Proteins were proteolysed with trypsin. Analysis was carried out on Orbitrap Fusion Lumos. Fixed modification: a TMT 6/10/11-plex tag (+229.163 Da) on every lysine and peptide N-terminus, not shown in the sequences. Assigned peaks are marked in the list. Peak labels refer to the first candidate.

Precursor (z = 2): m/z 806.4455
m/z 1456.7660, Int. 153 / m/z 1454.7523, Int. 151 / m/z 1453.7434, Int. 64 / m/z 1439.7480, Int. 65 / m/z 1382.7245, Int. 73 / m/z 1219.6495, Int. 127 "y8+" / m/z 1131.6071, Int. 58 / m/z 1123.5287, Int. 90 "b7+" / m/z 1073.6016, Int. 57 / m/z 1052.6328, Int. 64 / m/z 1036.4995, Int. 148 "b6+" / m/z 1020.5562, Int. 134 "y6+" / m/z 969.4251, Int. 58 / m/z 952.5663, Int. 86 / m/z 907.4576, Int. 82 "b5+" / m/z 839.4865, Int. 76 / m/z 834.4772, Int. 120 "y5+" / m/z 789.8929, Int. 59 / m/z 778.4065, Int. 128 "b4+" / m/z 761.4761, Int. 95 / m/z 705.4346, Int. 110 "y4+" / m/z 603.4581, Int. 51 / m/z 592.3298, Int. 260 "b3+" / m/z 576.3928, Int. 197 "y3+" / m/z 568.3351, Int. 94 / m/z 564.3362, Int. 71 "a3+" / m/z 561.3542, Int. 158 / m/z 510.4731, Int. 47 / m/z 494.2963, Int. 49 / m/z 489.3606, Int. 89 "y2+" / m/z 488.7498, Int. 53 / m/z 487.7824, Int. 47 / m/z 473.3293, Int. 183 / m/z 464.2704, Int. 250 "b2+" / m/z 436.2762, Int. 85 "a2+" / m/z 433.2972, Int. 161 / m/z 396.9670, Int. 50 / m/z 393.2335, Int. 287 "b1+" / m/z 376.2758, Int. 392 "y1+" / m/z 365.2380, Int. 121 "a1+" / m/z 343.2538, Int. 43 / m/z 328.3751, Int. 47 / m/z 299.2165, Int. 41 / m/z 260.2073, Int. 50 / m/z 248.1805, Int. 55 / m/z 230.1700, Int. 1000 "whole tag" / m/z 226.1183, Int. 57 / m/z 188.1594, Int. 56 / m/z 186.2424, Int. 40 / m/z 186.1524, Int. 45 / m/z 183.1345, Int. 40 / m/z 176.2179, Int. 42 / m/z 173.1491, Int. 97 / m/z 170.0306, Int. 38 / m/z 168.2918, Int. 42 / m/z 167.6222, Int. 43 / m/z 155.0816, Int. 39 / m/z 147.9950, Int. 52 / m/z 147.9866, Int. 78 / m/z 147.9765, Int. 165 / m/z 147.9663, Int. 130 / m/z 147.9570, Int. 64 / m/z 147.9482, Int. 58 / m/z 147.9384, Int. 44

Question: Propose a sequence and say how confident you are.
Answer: YAQWEESLK, 99%

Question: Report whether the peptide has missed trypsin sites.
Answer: No, none.

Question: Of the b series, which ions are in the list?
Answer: b1, b2, b3, b4, b5, b6 and b7.